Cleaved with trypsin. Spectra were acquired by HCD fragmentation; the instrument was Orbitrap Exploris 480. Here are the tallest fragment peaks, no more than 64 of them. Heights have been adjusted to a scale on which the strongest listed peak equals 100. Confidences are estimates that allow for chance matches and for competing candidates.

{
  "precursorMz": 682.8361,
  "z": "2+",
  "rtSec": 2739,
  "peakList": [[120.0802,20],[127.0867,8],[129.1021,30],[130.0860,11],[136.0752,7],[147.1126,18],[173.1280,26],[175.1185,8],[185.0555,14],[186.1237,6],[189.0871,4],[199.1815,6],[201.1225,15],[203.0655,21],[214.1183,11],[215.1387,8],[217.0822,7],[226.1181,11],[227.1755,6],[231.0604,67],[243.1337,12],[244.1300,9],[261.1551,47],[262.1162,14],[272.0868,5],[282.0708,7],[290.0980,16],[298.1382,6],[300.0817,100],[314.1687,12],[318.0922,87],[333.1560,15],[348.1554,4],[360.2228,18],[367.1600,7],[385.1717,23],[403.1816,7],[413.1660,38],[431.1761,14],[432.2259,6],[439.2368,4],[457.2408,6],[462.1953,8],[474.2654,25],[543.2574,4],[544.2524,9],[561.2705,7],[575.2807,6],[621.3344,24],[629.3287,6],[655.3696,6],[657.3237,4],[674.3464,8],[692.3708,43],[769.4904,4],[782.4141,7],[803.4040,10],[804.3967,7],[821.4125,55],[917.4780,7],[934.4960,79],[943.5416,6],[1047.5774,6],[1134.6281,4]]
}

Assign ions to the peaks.
b3-H2O+ = 300.0817, b3+ = 318.0922, y8+ = 934.4960, b2+ = 231.0604, y7+ = 821.4125, y2+ = 261.1551, y6+ = 692.3708, b4-H2O+ = 413.1660, y1-H2O+ = 129.1021, internal-SI-CO = 173.1280, y4+ = 474.2654, y5+ = 621.3344, a2+ = 203.0655, immonium F = 120.0802, y1+ = 147.1126, y3+ = 360.2228, a3+ = 290.0980, internal-SI = 201.1225, internal-AFN = 333.1560, internal-FN = 262.1162, b4+ = 431.1761, internal-LEA = 314.1687, internal-LE = 243.1337, internal-NV = 214.1183, y1-NH3+ = 130.0860, y7-H2O+ = 803.4040, y2-NH3+ = 244.1300, internal-LE-CO = 215.1387, internal-EAFN = 462.1953, a4+ = 403.1816, y8-NH3+ = 917.4780, internal-AFNV = 432.2259, internal-IL-CO = 199.1815, internal-NV-CO = 186.1237, y4-NH3+ = 457.2408, internal-IL = 227.1755, y9+ = 1047.5774, internal-EAF = 348.1554

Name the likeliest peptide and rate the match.
1) DDSILEAFNVNK: 99%

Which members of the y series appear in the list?
y1, y2, y3, y4, y5, y6, y7, y8 and y9.

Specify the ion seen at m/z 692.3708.
The ion observed at m/z 692.3708 is y6+. It represents the last 6 residues (AFNVNK), charge 1+.